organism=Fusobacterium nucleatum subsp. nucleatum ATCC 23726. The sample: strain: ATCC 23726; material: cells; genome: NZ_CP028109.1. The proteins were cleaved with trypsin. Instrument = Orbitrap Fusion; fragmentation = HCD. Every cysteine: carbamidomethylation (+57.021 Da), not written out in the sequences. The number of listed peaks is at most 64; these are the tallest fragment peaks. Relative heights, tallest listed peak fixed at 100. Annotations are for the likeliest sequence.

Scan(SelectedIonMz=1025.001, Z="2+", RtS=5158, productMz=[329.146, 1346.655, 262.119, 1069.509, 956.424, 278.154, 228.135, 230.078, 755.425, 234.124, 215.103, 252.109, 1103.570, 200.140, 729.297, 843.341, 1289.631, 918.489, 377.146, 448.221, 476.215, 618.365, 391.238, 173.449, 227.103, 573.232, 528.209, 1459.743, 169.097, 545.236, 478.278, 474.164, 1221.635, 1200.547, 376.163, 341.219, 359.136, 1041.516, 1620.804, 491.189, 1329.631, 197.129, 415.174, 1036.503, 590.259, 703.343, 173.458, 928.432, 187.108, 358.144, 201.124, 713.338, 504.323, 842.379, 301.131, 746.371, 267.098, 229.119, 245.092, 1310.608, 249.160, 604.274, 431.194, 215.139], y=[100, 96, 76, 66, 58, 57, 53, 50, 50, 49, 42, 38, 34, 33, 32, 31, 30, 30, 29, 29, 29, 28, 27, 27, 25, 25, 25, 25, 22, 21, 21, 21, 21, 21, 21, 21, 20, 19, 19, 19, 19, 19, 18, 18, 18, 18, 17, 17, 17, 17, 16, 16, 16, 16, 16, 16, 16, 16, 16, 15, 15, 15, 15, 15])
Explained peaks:
- a2, 187.108
- b2, 215.103
- int. LGG, 228.135
- y2, 278.154
- b3, 329.146
- int. NLL, 341.219
- int. NFN, 376.163
- int. DNF, 377.146
- y3, 391.238
- int. YHN, 415.174
- a4, 448.221
- b4, 476.215
- int. HNLL, 478.278
- int. DNFN, 491.189
- y4, 504.323
- b5-NH3, 573.232
- b5, 590.259
- y5, 618.365
- b6, 703.343
- y6, 755.425
- y7, 918.489
- y9, 1103.570
- y11, 1289.631
- y12-NH3, 1329.631
- y12, 1346.655
- y13, 1459.743
Sequences that fit:
- VDNFNLGGEGQYHNLLMK, secure, 99%
PTMs: none; Source protein: Autotransporter beta-domain protein (HMPREF0397_0488, D5RBA3); Residues: 660-677; Protein's organism: Fusobacterium nucleatum; Measured neutral mass: 2047.987 Da